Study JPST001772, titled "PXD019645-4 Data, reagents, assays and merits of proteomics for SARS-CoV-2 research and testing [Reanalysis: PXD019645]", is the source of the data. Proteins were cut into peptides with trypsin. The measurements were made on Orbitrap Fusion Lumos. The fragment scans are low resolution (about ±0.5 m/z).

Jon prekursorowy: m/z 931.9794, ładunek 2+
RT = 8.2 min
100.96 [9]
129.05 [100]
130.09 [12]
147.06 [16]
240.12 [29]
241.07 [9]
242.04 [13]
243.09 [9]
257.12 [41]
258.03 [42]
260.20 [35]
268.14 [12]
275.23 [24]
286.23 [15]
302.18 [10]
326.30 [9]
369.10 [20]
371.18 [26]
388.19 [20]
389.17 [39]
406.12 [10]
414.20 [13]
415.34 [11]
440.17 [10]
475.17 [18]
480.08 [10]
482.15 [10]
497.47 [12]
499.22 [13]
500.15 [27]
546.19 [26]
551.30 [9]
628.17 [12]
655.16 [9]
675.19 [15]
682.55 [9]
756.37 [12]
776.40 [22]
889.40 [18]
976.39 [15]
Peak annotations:
147.06  y1
275.23  y2
388.19  y3
475.17  y4
546.19  y5
675.19  y6
776.40  y7
889.40  y8
976.39  y9
260.20  b2
389.17  b3
129.05  y1-H2O
257.12  y2-H2O
258.03  y2-NH3
242.04  b2-H2O
499.22  b4-H2O
500.15  b4-NH3
628.17  b5-NH3
756.37  b6-H2O
371.18  b3-H2O or y3-NH3
Rank 1: MKEQQELSLTEASLQK (0.99)
PTMs: none; Bond coverage: 11 of 15; Residues whose order the peaks leave open: M1-K2, Q4-L7